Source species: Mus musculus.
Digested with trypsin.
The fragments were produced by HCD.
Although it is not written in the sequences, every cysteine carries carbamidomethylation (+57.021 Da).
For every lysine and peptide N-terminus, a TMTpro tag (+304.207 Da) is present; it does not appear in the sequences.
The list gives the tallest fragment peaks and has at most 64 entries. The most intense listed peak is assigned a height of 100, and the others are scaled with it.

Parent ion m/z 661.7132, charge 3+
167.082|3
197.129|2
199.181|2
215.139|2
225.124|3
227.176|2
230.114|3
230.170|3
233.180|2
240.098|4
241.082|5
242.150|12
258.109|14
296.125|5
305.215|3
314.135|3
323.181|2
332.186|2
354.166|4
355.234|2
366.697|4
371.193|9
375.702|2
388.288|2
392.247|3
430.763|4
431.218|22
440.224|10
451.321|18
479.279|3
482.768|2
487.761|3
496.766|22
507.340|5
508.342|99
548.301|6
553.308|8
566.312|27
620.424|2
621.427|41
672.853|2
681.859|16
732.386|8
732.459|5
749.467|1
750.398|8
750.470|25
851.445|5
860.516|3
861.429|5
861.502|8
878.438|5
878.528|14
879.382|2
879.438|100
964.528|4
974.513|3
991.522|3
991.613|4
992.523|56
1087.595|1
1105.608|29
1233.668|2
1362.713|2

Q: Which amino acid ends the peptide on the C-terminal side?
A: Lysine, symbol K.

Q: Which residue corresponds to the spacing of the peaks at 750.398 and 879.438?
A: The two peaks differ by 129.040; this matches glutamate (E), residue mass 129.043.

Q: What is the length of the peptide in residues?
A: The peptide is 13 residues long.

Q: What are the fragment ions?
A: 199.181 (int(IL-28)), 227.176 (int(IL)), 230.114 (int(QE-28)), 240.098 (int(QE-18)), 242.150 (int(LQ)), 258.109 (int(QE)), 296.125 (int(PSE-18)), 305.215 (tag ion), 314.135 (int(PSE)), 355.234 (int(ILQ)), 371.193 (int(LQE)), 392.247 (b1), 430.763 (y5-18^2+), 451.321 (y1), 479.279 (b2), 508.342 (y2), 548.301 (b3-18), 566.312 (b3), 621.427 (y3), 732.386 (b5-18), 732.459 (y4-18), 750.398 (b5), 750.470 (y4), 851.445 (a6), 860.516 (y5-18), 861.429 (b6-18), 861.502 (y5-17), 878.528 (y5), 879.438 (b6), 964.528 (a7), 974.513 (b7-18), 991.613 (y6), 992.523 (b7), 1087.595 (b8-18), 1105.608 (b8), 1233.668 (b9), 1362.713 (b10)

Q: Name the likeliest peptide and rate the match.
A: SSSPSEILQELGK [99%]

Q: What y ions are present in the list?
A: y1, y2, y3, y4, y5 and y6.

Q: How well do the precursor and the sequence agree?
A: Computed m/z 661.7133, giving -0.2 ppm error.